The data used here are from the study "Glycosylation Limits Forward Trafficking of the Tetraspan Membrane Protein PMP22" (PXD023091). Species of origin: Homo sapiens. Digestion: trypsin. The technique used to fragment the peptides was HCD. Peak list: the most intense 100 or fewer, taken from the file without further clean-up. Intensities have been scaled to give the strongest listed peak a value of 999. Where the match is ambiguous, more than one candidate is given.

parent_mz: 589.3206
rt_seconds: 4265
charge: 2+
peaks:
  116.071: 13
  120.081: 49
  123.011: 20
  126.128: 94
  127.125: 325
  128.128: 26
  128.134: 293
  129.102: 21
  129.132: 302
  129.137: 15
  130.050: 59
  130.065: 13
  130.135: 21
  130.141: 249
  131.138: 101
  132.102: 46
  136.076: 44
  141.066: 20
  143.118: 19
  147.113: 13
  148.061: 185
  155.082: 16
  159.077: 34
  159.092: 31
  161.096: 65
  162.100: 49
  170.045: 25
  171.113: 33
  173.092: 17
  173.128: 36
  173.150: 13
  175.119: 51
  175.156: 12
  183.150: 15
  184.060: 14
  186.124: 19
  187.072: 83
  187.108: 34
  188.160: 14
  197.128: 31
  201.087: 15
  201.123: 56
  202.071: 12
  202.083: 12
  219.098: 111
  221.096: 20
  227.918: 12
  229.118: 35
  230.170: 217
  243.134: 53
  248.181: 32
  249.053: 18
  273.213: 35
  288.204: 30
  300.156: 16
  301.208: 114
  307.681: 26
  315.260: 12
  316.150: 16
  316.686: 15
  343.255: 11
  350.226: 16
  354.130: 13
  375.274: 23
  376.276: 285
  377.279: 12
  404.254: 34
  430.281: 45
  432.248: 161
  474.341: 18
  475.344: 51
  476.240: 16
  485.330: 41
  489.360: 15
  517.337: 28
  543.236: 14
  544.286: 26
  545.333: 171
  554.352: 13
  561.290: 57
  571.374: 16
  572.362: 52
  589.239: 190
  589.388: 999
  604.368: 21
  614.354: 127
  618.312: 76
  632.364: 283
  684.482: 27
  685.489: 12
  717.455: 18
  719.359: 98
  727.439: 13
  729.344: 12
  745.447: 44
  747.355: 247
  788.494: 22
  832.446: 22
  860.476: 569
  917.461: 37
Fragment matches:
860.476	b6
127.125	reporter ion
129.132	reporter ion
128.134	reporter ion
632.364	b4
130.141	reporter ion
230.170	intact tag
148.061	y1
545.333	b3
432.248	b2
614.354	b4-H2O
301.208	b1
219.098	y2
131.138	reporter ion
126.128	reporter ion
130.050	y1-H2O
201.123	int LS
745.447	b5
173.128	int LS-CO
229.118	int ID
273.213	a1
404.254	a2
171.113	int VA
517.337	a3
128.128	reporter ion
130.135	reporter ion
604.368	a4
143.118	int VA-CO
717.455	a5
300.156	y3-H2O
316.150	int SID
129.137	reporter ion
201.087	y2-H2O
727.439	b5-H2O
Peptide: [+229.1629]-AMLSIDVAE - 99%
PTMs: a TMT 6/10/11-plex tag on the N-terminus; Monoisotopic mass: 1176.6263 Da; Bonds covered: 8 of 8; Protein's organism: Homo sapiens; Neutral mass: 1176.627 Da